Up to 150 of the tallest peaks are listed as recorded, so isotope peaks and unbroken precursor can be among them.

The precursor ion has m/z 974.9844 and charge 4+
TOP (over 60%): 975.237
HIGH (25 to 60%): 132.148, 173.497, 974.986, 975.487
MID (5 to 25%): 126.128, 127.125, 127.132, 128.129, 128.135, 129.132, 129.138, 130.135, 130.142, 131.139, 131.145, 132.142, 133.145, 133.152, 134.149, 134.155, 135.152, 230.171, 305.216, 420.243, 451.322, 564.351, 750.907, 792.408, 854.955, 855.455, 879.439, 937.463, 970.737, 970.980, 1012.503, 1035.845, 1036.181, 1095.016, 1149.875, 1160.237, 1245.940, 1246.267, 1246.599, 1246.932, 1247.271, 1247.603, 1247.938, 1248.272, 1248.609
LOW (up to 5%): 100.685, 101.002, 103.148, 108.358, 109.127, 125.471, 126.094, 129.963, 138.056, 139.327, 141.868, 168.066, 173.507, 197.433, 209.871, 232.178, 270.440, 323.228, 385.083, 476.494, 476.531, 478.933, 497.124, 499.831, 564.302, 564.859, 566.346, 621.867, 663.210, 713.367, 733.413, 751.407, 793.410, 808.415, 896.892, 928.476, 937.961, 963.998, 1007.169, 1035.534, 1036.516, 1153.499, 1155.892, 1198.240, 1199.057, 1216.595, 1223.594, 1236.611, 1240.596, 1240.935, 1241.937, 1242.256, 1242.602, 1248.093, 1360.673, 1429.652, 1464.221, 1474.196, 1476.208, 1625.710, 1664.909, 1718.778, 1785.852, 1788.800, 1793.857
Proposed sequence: [TMTpro]-N[Deamidated]GSLDSPGK[TMTpro]QDAEDEEDEEDEK[TMTpro]DK[TMTpro], confident
Modified residues: a TMTpro tag on the N-terminus, deamidation on N1, a TMTpro tag on K9, a TMTpro tag on K22 and a TMTpro tag on K24; Formula: C137[13C]28H262N32[15N]8O66; Precursor error: +0.2 ppm; Cleavages seen: 14 of 23; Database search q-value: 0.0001; Protein match: Nuclear migration protein nudC (Nudc, O35685); Position in protein: 134-157; Protein's organism: Mus musculus
Peak assignments:
parent 4+ M+1 975.237
parent 4+ M+2 975.487
parent 4+ 974.986
reporter ion 132.148
b1 420.243
reporter ion 128.129
reporter ion 129.132
reporter ion 133.145
reporter ion 131.145
reporter ion 127.132
b5 792.408
reporter ion 130.142
reporter ion 127.125
reporter ion 129.138
reporter ion 132.142
reporter ion 131.139
reporter ion 134.149
reporter ion 126.128
reporter ion 130.135
reporter ion 133.152
reporter ion 128.135
reporter ion 135.152
reporter ion 134.155
y19 3+ M+1 1036.181
y4 2+ 564.351
y1 451.322
parent-NH3 4+ M+1 970.980
parent-NH3 4+ 970.737
b14 2+ 1012.503
y7 2+ 750.907
b11 2+ 854.955
b6 879.439
y19 3+ 1035.845
tag ion 305.216
b11 2+ M+1 855.455
y10 2+ 937.463
y13 2+ 1095.016
y5 2+ 621.867
b17 2+ 1199.057
y19 3+ M+2 1036.516
y8 2+ 808.415
y7 2+ M+1 751.407
b5 M+1 793.410
y3 2+ 499.831
y2 566.346
b3 564.302
y10 2+ M+1 937.961
b9 2+ 733.413

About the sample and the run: The biological source of the sample is Mus musculus. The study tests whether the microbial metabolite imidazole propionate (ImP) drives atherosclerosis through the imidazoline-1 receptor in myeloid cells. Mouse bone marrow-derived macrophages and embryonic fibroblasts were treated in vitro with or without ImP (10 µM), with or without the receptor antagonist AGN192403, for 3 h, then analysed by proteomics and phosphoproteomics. Digestion was done with trypsin. These are HCD spectra acquired on Orbitrap Fusion.